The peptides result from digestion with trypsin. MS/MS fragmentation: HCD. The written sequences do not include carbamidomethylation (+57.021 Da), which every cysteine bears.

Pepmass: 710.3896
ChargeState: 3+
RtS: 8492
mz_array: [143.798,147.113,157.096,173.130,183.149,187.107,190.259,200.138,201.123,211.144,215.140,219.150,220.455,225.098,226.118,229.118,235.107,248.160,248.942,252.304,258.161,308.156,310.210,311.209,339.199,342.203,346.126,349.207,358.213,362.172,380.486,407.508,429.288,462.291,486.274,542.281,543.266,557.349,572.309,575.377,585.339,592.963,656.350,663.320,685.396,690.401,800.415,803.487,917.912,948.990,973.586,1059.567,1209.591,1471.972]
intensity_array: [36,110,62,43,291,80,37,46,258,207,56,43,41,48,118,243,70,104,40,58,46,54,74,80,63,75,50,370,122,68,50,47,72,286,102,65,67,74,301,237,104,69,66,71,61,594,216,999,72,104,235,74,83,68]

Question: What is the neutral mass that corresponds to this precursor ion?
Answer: It comes to 2128.147 Da, via (m/z − 1.00728) × 3.

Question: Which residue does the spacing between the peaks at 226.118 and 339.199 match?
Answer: Measured gap 113.081 versus residue mass 113.084: a match to leucine or isoleucine (L/I).

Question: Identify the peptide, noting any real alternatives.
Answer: GAPLFVDIDNNGLLDILTTK
Conf.: confident

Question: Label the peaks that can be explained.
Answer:
y7 803.49
y6 690.40
y3 349.21
internal-PLFVD 572.31
internal-PL-CO 183.15
y4 462.29
internal-DI-CO 201.12
internal-DI 229.12
y5 575.38
y9 973.59
internal-PL 211.14
internal-PLF 358.21
b3 226.12
y1 147.11
y2 248.16
b6 585.34
b5 486.27
a4 311.21
internal-LLD 342.20
internal-FVD 362.17
b4 339.20
internal-PLFVDI 685.40
internal-LT 215.14